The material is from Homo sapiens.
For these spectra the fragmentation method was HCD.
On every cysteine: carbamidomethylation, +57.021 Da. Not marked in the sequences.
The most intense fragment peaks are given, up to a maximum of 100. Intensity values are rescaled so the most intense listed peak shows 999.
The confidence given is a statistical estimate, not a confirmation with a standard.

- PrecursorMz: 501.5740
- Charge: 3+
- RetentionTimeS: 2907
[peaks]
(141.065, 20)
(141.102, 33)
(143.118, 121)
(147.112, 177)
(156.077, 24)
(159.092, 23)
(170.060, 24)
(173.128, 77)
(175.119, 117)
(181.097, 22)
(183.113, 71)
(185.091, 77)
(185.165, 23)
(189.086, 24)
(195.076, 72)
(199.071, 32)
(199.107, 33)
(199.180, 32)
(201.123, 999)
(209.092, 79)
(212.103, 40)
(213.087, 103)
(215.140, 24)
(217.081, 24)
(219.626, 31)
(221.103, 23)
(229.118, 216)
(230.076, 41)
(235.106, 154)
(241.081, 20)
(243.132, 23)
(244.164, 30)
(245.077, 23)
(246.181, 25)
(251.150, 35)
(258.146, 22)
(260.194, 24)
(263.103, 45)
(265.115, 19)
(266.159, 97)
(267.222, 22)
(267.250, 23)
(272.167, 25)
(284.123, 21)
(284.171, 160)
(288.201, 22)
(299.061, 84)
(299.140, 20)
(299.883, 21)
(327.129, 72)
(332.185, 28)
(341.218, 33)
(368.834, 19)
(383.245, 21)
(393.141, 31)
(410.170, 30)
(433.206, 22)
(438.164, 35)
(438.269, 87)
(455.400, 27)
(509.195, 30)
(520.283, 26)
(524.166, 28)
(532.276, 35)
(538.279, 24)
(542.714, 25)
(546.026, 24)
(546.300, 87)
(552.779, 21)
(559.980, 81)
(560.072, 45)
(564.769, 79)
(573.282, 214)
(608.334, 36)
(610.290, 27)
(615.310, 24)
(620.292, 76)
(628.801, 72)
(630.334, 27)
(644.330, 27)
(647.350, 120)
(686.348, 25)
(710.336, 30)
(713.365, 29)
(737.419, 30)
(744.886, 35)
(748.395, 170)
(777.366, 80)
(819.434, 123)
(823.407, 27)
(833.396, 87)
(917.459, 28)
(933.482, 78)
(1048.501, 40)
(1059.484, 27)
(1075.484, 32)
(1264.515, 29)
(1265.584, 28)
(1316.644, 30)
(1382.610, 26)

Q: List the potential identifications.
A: DLEPDNATTYVHK
Estimated probability: 99%

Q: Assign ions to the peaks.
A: {"y1": 147.11, "internal PD-CO": 185.09, "a2": 201.12, "internal PD": 213.09, "internal LE-CO": 215.14, "b2": 229.12, "internal DN": 230.08, "internal LE": 243.13, "internal TY": 265.12, "y2-H2O": 266.16, "y2": 284.17, "internal PDN": 327.13, "y4": 546.30, "y10-NH3(2+)": 564.77, "y10(2+)": 573.28, "y11-H2O(2+)": 628.80, "y5": 647.35, "y6": 748.40, "y7": 819.43, "y8": 933.48, "y9": 1048.50}

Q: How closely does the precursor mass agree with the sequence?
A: The calculated value is m/z 501.5756, and the resulting error is -3.1 ppm.

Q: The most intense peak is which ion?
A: The signal at m/z 201.123 corresponds to a2, namely the first 2 residues (DL), charge 1+, minus CO.

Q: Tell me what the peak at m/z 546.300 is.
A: For m/z 546.300, the assignment is y4: the last 4 residues (YVHK), charge 1+.

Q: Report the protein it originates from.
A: Mitochondrial import receptor subunit TOM70 (TOMM70, O94826), residues 504 to 516.